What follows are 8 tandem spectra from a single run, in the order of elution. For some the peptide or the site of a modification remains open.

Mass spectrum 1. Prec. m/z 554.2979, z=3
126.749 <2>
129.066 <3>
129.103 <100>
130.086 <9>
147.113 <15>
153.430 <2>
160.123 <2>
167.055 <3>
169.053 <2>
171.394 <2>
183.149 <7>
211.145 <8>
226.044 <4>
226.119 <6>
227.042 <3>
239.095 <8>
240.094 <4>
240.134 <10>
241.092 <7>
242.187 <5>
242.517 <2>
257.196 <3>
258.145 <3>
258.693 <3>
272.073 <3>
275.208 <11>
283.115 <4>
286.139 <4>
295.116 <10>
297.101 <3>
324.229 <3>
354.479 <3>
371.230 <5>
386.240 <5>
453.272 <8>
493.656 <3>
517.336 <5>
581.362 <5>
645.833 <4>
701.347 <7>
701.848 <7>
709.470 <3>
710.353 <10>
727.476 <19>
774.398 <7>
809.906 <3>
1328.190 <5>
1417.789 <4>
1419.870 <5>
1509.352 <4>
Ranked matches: none found
Neutral mass: 1659.872 Da

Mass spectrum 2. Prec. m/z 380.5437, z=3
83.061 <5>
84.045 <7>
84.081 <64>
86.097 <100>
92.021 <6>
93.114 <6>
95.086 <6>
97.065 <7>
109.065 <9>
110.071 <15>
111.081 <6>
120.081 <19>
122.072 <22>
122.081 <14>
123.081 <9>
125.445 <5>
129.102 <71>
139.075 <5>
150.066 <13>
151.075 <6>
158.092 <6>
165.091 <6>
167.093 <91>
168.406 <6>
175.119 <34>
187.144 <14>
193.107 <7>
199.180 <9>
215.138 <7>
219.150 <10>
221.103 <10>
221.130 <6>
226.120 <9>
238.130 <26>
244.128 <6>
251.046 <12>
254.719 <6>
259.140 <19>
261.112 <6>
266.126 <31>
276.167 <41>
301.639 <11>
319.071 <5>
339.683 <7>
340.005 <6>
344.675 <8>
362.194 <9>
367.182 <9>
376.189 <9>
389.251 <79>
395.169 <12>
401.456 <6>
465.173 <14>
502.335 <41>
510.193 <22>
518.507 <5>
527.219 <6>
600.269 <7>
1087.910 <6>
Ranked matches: {"H[Carbamidomethyl]AEDKLITR": "about even", "[Carbamidomethyl]-HAEDKLITR": "less likely"}
Neutral mass: 1138.609 Da
Ion assignments for the leading candidate:
m/z 84.045: E-H2O immonium
m/z 84.081: K-NH3 immonium
m/z 86.097: L/I immonium
m/z 110.071: H immonium
m/z 158.092: y1-NH3
m/z 167.093: a1
m/z 175.119: y1
m/z 187.144: internal IT-CO
m/z 215.138: internal IT
m/z 238.130: a2
m/z 244.128: internal DK
m/z 259.140: y2-NH3
m/z 266.126: b2
m/z 276.167: y2
m/z 367.182: b6-H2O++
m/z 376.189: b6++
m/z 389.251: y3
m/z 395.169: b3
m/z 502.335: y4
m/z 510.193: b4

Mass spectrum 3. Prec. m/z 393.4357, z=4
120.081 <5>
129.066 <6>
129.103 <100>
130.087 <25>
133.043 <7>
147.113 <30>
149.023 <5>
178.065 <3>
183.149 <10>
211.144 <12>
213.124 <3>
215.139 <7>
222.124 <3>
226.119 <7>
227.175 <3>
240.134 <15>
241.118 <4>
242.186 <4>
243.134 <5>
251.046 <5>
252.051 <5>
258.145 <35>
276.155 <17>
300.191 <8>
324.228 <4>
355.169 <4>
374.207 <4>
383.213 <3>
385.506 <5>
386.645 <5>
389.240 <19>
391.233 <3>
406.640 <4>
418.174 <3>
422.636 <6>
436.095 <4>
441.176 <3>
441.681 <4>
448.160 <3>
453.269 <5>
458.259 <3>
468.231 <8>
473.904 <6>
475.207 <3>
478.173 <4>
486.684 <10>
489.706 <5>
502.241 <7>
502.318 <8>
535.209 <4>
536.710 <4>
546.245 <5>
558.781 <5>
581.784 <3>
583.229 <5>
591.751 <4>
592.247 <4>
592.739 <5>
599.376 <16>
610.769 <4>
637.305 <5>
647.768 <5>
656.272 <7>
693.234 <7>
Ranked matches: {"LKEC[Carbamidomethyl]C[Carbamidomethyl]DKPLLEK + a calcium ion in place of two protons (+37.947 Da) (site open)": "highly likely"}
Organism: Bos taurus
Neutral mass: 1569.714 Da
Ion assignments:
m/z 129.103: y1-H2O
m/z 130.087: y1-NH3
m/z 133.043: C(cam) immonium
m/z 147.113: y1
m/z 242.186: b2
m/z 258.145: y2-H2O
m/z 276.155: y2
m/z 300.191: y5++
m/z 324.228: internal PLL
m/z 389.240: y3
m/z 422.636: b6++
m/z 436.095: internal C[Carbamidomethyl]C[Carbamidomethyl]D
m/z 453.269: internal PLLE
m/z 478.173: b7-NH3++
m/z 486.684: b7++
m/z 535.209: b8++
m/z 581.784: y9++
m/z 591.751: b9++
m/z 592.247: b9++ M+1
m/z 599.376: y5
m/z 656.272: y10-H2O++

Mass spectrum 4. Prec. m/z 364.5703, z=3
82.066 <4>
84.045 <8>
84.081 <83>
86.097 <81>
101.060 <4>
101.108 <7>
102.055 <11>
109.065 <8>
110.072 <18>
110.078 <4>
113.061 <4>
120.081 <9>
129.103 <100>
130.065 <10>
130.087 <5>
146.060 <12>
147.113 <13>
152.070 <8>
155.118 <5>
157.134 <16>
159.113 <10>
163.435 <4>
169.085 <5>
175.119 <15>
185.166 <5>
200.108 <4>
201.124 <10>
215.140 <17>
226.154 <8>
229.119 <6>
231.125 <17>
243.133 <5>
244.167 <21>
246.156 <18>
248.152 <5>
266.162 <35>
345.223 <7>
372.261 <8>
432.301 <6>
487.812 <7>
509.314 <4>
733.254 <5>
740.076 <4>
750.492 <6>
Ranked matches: {"VELLKHKPK": "highly likely"}
Elemental formula: C51H90N14O12
Theoretical neutral mass: 1090.6863 Da
Precursor mass error: +2.6 ppm
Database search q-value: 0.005
Organism: Bos taurus
Neutral mass: 1090.689 Da
Ion assignments:
m/z 84.045: E-H2O immonium
m/z 84.081: K-NH3 immonium
m/z 86.097: L/I immonium
m/z 101.108: K immonium
m/z 102.055: E immonium
m/z 110.072: H immonium
m/z 129.103: y1-H2O
m/z 130.087: y1-NH3
m/z 147.113: y1
m/z 201.124: a2
m/z 226.154: y2-H2O
m/z 229.119: b2
m/z 244.167: y2
m/z 372.261: y3
m/z 432.301: y7++
m/z 487.812: y8-H2O++
m/z 509.314: y4
m/z 750.492: y6

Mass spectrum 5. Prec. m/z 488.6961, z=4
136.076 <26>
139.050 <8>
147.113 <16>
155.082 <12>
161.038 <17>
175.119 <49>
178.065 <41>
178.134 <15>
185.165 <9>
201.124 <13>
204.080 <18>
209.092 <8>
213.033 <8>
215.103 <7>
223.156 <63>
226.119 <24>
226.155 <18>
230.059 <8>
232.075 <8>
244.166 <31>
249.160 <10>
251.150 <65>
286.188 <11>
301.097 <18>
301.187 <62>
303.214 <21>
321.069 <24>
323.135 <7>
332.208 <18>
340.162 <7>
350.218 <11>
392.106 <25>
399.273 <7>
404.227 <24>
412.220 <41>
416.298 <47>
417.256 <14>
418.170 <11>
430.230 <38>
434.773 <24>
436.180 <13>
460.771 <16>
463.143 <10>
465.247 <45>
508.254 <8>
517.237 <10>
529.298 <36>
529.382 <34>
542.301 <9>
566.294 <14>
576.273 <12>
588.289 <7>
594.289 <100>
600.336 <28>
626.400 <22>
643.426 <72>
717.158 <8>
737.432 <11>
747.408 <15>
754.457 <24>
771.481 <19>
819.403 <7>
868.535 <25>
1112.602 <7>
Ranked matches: {"C[Carbamidomethyl]C[Carbamidomethyl]AADDKEAC[Carbamidomethyl]FAVEGPK with an aluminium ion in place of three protons (+23.958 Da) (unlocalised)": "highly likely"}
Organism: Bos taurus
Neutral mass: 1950.755 Da
Ion assignments:
m/z 147.113: y1
m/z 226.155: y2-H2O
m/z 244.166: y2
m/z 301.187: y3
m/z 321.069: b2
m/z 392.106: b3
m/z 412.220: y4-H2O
m/z 430.230: y4
m/z 463.143: b4
m/z 529.298: y5
m/z 600.336: y6
m/z 717.158: b6
m/z 747.408: y7

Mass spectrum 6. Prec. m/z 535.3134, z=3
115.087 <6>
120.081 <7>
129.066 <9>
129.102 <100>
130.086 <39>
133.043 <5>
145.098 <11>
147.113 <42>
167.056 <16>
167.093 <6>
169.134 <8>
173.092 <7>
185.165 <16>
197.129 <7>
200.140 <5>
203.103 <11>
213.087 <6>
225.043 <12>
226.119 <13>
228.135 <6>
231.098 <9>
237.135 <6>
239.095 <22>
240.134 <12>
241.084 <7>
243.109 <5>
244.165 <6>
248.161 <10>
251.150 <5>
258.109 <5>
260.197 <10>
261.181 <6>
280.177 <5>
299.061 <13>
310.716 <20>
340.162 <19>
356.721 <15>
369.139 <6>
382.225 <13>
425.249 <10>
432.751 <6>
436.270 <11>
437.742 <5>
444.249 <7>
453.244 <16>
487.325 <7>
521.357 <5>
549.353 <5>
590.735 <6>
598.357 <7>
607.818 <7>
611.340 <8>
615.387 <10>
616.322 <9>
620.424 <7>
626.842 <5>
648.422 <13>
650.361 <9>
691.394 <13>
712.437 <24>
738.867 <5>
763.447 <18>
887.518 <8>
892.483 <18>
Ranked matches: {"LKH[Carbamidomethyl]LVDEPQNLIK": "less likely", "[Carbamidomethyl]-LKHLVDEPQNLIK": "less likely", "LK[Carbamidomethyl]HLVDEPQNLIK": "less likely"}
Neutral mass: 1602.918 Da
Ion assignments for the leading candidate:
m/z 129.102: y1-H2O
m/z 130.086: y1-NH3
m/z 147.113: y1
m/z 244.165: y4++
m/z 260.197: y2
m/z 340.162: internal PQN
m/z 356.721: y6++
m/z 382.225: b6++
m/z 436.270: b3
m/z 437.742: b7-H2O++
m/z 453.244: internal PQNL
m/z 487.325: y4
m/z 521.357: a4
m/z 549.353: b4
m/z 598.357: y5-NH3
m/z 607.818: b10-NH3++
m/z 615.387: y5
m/z 616.322: b10++
m/z 620.424: a5
m/z 648.422: b5
m/z 712.437: y6
m/z 763.447: b6
m/z 892.483: b7

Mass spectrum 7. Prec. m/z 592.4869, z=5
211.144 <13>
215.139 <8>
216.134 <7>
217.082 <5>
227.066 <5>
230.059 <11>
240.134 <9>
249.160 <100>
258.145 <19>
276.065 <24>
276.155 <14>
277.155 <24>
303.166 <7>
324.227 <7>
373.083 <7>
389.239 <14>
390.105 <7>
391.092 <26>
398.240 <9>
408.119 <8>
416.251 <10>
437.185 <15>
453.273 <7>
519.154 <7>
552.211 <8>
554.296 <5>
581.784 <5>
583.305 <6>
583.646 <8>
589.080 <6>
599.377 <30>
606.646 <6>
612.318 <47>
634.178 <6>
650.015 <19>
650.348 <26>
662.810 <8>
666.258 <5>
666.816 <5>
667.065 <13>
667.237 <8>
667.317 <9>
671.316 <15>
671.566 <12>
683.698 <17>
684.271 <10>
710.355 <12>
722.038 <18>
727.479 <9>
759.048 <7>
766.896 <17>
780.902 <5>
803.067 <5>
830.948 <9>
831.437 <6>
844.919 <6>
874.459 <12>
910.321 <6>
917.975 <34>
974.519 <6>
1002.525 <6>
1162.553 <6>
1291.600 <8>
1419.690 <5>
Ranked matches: {"YIC[Carbamidomethyl]DN[Deamidated]QDTISSKLKEC[Carbamidomethyl]C[Carbamidomethyl]DKPLLEK": "about even", "YIC[Carbamidomethyl]DNQDTISSKLKEC[Carbamidomethyl]C[Carbamidomethyl]DKPLLEK via the M+1 peak": "less likely", "YIC[Carbamidomethyl]DNQ[Deamidated]DTISSKLKEC[Carbamidomethyl]C[Carbamidomethyl]DKPLLEK": "less likely"}
Organism: Bos taurus
Neutral mass: 2957.398 Da
Ion assignments for the leading candidate:
m/z 211.144: internal PL
m/z 215.139: internal TI
m/z 216.134: internal SK
m/z 217.082: internal DT
m/z 249.160: a2
m/z 258.145: y2-H2O
m/z 276.065: internal C[Carbamidomethyl]D
m/z 276.155: y2
m/z 277.155: b2
m/z 303.166: internal SSK
m/z 324.227: internal PLL
m/z 389.239: y3
m/z 391.092: internal C[Carbamidomethyl]DN[Deamidated]
m/z 416.251: internal ISSK
m/z 437.185: b3
m/z 453.273: internal PLLE
m/z 519.154: internal C[Carbamidomethyl]DN[Deamidated]Q
m/z 552.211: b4
m/z 554.296: y13+++
m/z 581.784: y9++
m/z 583.305: y14+++
m/z 589.080: precursor-NH3^5
m/z 599.377: y5
m/z 612.318: y15+++
m/z 650.015: y16+++
m/z 650.348: y16+++ M+1
m/z 667.237: b5
m/z 683.698: y17+++
m/z 710.355: y11++
m/z 722.038: y18+++
m/z 727.479: y6
m/z 766.896: y12++
m/z 803.067: y20+++
m/z 830.948: y13++
m/z 874.459: y14++
m/z 910.321: b7
m/z 917.975: y15++
m/z 974.519: y16++
m/z 1002.525: y8
m/z 1162.553: y9
m/z 1291.600: y10
m/z 1419.690: y11

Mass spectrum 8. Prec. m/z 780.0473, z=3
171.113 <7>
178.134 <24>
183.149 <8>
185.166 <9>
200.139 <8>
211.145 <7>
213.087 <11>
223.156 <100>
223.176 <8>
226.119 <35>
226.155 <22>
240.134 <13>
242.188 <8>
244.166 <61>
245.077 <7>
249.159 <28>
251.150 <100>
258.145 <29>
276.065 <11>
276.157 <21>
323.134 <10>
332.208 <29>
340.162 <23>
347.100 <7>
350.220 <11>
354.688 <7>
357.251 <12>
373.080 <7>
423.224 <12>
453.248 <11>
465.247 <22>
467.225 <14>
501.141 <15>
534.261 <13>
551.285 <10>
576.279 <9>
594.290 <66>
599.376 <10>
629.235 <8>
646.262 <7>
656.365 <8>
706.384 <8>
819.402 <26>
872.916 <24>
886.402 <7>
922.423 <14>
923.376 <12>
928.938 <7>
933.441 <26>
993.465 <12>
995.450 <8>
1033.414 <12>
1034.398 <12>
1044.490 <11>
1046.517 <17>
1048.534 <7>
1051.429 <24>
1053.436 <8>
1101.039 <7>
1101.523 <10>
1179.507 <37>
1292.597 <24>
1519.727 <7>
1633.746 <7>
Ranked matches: {"HLVDEPQNLIKQN[Ammonia-loss]C[Carbamidomethyl]DQFEK": "about even", "HLVDEPQNLIKQ[Ammonia-loss]NC[Carbamidomethyl]DQFEK": "less likely"}
Neutral mass: 2337.120 Da
Ion assignments for the leading candidate:
m/z 223.156: a2
m/z 226.119: internal PQ
m/z 242.188: internal IK
m/z 245.077: internal DE
m/z 251.150: b2
m/z 258.145: y2-H2O
m/z 276.065: internal C[Carbamidomethyl]D
m/z 276.157: y2
m/z 332.208: b3-H2O
m/z 340.162: internal PQN
m/z 350.220: b3
m/z 373.080: internal N[Ammonia-loss]C[Carbamidomethyl]D
m/z 423.224: y3
m/z 453.248: internal PQNL
m/z 465.247: b4
m/z 467.225: b8++
m/z 501.141: internal QN[Ammonia-loss]C[Carbamidomethyl]D
m/z 534.261: y4-NH3
m/z 551.285: y4
m/z 576.279: b5-H2O
m/z 594.290: b5
m/z 819.402: b7
m/z 872.916: y14++
m/z 928.938: y15-NH3++
m/z 933.441: b8
m/z 1033.414: y8-H2O
m/z 1034.398: y8-NH3
m/z 1044.490: y17++
m/z 1046.517: b9
m/z 1051.429: y8
m/z 1101.039: y18++
m/z 1179.507: y9
m/z 1292.597: y10
m/z 1519.727: y12

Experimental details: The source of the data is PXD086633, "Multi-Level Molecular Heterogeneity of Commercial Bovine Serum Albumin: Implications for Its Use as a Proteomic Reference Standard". The sample was obtained from Bos taurus. Conditions of this sample: material: commercial serum albumin preparation; commercial source: Sigma-Aldrich; extract: reduced, carbamidomethylated, trypsin digest. Cleavage enzyme: trypsin. The fragmentation method was HCD, and the measurements were made on Q Exactive.